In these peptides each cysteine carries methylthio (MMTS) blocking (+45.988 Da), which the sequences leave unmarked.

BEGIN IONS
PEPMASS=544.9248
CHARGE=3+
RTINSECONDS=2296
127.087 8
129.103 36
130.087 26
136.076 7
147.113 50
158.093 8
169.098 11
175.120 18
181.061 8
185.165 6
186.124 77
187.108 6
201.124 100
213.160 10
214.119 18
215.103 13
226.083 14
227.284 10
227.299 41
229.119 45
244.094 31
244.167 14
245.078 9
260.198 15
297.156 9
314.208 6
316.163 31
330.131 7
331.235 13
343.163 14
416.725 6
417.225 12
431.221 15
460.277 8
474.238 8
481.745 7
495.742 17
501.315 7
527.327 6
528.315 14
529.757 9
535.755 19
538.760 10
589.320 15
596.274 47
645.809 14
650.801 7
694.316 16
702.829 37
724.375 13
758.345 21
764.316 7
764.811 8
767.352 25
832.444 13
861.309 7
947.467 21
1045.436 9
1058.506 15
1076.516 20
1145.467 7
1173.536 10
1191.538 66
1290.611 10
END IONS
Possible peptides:
#1 VENVDEDDKEEALK 99%
PTMs: none | Calculated monoisotopic mass: 1631.7526 Da | Precursor mass error: -0.0 ppm | Bond coverage: 12 of 13 | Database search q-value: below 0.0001 | Measured neutral mass: 1631.753 Da
Fragment assignments: 201.124 a2+, 186.124 internal NV-CO, 1191.538 y10+, 147.113 y1+, 596.274 y10++, 229.119 b2+, 702.829 y12++, 129.103 y1-H2O+, 244.094 internal EN, 130.087 y1-NH3+, 767.352 y13++, 947.467 y8+, 758.345 y13-H2O++, 1076.516 y9+, 214.119 internal NV, 694.316 y12-NH3++, 589.320 y5+, 260.198 y2+, 1058.506 y9-H2O+, 645.809 y11++, 343.163 b3+, 226.083 internal EN-H2O, 832.444 y7+, 215.103 internal VD, 331.235 y3+, 1173.536 y10-H2O+, 538.760 y9++, 1290.611 y11+, 529.757 y9-H2O++, 245.078 internal DE, 474.238 y8++, 460.277 y4+, 330.131 internal EEA, 314.208 y3-NH3+, 416.725 y7++, 187.108 internal VD-CO

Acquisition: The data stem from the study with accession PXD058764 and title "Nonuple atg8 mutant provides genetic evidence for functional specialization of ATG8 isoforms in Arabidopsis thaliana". The sample was prepared from Arabidopsis thaliana. Recorded for this sample: strain: Col-0; material: seedlings, 7-day-old; extract: streptavidin pull-down of biotinylated proteins, on-bead trypsin digest. The proteins were cleaved with trypsin. Peptides were fragmented with HCD and the spectra were recorded on Orbitrap Exploris 480.